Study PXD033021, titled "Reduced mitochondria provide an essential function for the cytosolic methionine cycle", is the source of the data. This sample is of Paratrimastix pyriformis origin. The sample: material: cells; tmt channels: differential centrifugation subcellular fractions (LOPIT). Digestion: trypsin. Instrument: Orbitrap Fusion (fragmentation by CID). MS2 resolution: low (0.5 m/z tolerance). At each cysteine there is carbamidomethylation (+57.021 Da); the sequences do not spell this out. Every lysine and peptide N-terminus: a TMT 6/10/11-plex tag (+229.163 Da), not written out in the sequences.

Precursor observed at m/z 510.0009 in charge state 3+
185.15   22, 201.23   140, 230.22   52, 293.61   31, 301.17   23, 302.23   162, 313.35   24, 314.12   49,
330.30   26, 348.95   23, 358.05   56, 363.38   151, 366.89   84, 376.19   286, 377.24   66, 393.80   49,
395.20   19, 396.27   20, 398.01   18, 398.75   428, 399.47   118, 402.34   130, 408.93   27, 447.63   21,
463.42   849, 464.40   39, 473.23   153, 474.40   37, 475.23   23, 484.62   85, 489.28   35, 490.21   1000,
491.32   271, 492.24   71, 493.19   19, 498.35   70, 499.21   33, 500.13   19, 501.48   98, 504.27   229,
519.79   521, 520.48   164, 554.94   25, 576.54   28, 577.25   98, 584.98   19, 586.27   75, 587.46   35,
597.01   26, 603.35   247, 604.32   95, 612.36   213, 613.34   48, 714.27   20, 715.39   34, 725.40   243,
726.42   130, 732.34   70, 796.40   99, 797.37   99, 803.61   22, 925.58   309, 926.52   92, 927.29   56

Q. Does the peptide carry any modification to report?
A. Modifications to report: none.

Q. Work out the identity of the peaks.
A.
- 490.21: y2
- 463.42: b7^2
- 519.79: b8^2
- 398.75: b6^2
- 925.58: b7
- 376.19: y1
- 491.32: y2 iso1
- 603.35: y3
- 725.40: b5
- 504.27: p-18^3
- 612.36: b4
- 302.23: y3^2
- 473.23: y2-17
- 363.38: b5^2
- 726.42: b5 iso1
- 402.34: y5^2
- 796.40: b6
- 577.25: b9^2
- 604.32: y3 iso1
- 926.52: b7 iso1
- 366.89: y4^2
- 586.27: y3-17
- 732.34: y4
- 377.24: y1 iso1
- 613.34: b4 iso1
- 474.40: y2-17 iso1
- 587.46: y3-17 iso1
- 715.39: y4-17
- 301.17: a1

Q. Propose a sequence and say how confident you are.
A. VLGIIAEINK (0.99)